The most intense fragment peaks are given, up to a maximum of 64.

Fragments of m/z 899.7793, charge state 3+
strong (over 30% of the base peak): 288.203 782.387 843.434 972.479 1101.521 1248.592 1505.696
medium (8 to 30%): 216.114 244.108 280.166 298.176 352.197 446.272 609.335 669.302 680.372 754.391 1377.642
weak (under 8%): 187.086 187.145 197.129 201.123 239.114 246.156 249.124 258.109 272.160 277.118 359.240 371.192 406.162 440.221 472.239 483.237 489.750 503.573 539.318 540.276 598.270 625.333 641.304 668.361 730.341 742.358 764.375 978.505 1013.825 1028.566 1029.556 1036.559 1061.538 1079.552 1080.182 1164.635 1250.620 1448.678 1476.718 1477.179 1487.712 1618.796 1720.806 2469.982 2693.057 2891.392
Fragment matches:
- y2, 246.156
- y3, 359.240
- y4, 446.272
- y5, 609.335
- y6, 680.372
- y7, 843.434
- y8, 972.479
- y9, 1101.521
- y10, 1248.592
- y11, 1377.642
- y12, 1448.678
- y13, 1505.696
- b2, 239.114
- b3, 352.197
- b4, 483.237
- b5, 598.270
- b6, 669.302
- b7, 782.387
- b8^2+, 440.221
- b9, 978.505
- b9^2+, 489.750
- b10, 1079.552
- b10^2+, 540.276
- b12^2+, 625.333
- b7-H2O, 764.375
- b10-H2O, 1061.538
- a6, 641.304
- a7, 754.391
- int. PV, 197.129
- int. VT, 201.123
- int. EF-CO, 249.124
- int. GAE, 258.109
- int. TLG, 272.160
- int. EF, 277.118
- int. PVT-H2O, 280.166
- int. PVT, 298.176
- int. LGAE, 371.192
- int. EFE, 406.162
- int. PVTLGA, 539.318
Candidates, best first:
- THLMDAIPVTLGAEFEEYAYSLAR - very strong, 99%
Molecular formula: C122H185N29O38S | Bonds covered: 21 of 23 | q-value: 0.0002 | Source protein: Putative fumarate hydratase (fumC, A0A060HQS5) | Location: 185-208 | Species: Nitrososphaera viennensis | Residues the ladder does not order: T1-H2, A23-R24

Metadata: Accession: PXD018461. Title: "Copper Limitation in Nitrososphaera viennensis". Origin (species): Nitrososphaera viennensis EN76. Sample conditions: strain: EN76; material: cells; treatment: copper limitation (TETA chelator); time: 13 days; extract: TRIzol protein extract. For digestion, trypsin was used. These spectra were measured on Q Exactive Plus. The peak lists were processed by MaxQuant, which moves fragments of known charge to their 1+ m/z.